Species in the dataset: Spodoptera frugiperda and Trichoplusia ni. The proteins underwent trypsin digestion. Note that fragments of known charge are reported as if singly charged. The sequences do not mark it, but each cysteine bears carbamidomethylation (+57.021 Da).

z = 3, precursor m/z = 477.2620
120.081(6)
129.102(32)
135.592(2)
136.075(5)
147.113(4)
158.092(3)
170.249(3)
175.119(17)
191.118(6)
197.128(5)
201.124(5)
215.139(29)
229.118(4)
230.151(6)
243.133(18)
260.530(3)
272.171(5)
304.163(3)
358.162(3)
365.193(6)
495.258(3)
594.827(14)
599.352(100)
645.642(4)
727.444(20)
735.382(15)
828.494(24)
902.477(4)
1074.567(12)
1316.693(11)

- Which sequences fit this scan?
  LELDMTKPVVER 99%

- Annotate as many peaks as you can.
  158.092 [y1-NH3], 175.119 [y1], 197.128 [int PV], 201.124 [int LD-CO], 215.139 [a2], 229.118 [int LD], 230.151 [int TK], 243.133 [b2], 304.163 [y2], 358.162 [int ELD], 599.352 [y5], 727.444 [y6], 828.494 [y7], 1074.567 [y9], 1316.693 [y11]

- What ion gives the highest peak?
  The ion y5 accounts for m/z 599.352: the last 5 residues (PVVER), charge 1+.

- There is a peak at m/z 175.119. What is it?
  m/z 175.119 represents y1, namely the last residue (R), charge 1+.

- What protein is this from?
  Regulator of MON1-CCZ1 complex (LOC113497857, A0A7E5VYK7, Trichoplusia ni), residues 203 to 214.

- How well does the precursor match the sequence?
  The theoretical m/z is 477.2622, which gives an error of -0.3 ppm.